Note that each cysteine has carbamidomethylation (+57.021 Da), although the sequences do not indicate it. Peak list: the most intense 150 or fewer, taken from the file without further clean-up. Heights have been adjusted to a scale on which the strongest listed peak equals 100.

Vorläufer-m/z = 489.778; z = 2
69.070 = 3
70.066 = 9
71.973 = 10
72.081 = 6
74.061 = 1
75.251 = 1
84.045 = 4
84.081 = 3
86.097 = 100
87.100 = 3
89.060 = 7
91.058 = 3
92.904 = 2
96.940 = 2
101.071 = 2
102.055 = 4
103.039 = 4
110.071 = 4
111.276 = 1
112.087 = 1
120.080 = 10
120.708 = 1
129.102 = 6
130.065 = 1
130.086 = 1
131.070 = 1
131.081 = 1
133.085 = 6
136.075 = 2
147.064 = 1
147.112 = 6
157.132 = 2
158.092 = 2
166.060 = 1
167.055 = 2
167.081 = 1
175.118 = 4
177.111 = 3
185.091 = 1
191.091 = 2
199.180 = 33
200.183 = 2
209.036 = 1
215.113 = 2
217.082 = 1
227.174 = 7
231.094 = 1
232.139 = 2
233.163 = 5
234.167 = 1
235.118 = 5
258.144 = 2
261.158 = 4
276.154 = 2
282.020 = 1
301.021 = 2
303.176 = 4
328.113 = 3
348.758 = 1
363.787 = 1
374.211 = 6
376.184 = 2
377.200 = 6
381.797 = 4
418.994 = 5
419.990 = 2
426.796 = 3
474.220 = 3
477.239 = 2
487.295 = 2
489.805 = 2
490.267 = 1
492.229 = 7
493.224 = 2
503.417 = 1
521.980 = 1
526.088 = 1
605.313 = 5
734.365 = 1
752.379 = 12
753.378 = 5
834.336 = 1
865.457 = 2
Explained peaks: 147.112: y1 +K, 276.154: y2 +E, 377.200: y3 +T, 492.229: y4 +D, 605.313: y5 +I, 752.379: y6 +F, 865.457: y7 +I, 227.174: b2 +II, 129.102: y1-H2O, 130.086: y1-NH3, 258.144: y2-H2O, 474.220: y4-H2O, 734.365: y6-H2O, 199.180: a2, 217.082: internal-DT, 231.094: internal-TE, 233.163: internal-IF-CO, 261.158: internal-IF, 376.184: internal-FID, 74.061: Imm-T, 84.045: Imm-E-H2O, 84.081: Imm-K-NH3, 86.097: Imm-L/I, 102.055: Imm-E, 120.080: Imm-F, 87.100: Imm-L/I iso1, 200.183: a2 iso1, 234.167: internal-IF-CO iso1, 753.378: y6 iso1
Putative IDs:
1) IIFIDTEK (0.99)
Molecular formula: C46H75N9O14; Theoretical neutral mass: 977.5433 Da; Matched intensity: 63%; Bond coverage: 7 of 7; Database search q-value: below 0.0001; From protein: maltose alpha-D-glucosyltransferase (treS, A0A0K2GH45); Organism: Nitrospira moscoviensis; Order not shown by the fragments: none

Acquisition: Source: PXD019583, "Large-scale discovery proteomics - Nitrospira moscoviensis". The sample was sourced from Nitrospira moscoviensis. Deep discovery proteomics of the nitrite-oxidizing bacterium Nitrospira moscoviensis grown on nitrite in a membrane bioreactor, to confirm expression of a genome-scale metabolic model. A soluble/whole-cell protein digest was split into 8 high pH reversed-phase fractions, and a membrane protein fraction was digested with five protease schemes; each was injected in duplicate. Experimental condition: run type: fraction series; strain: M-1; genome: NZ_CP011801.1; material: cells; medium: NOB mineral salts medium with nitrite; setting: membrane bioreactor, steady state; extract: soluble protein fraction, high pH reversed-phase fractionated; fraction: high pH fraction 8. enzyme=trypsin. Mass spectrometer: Q Exactive.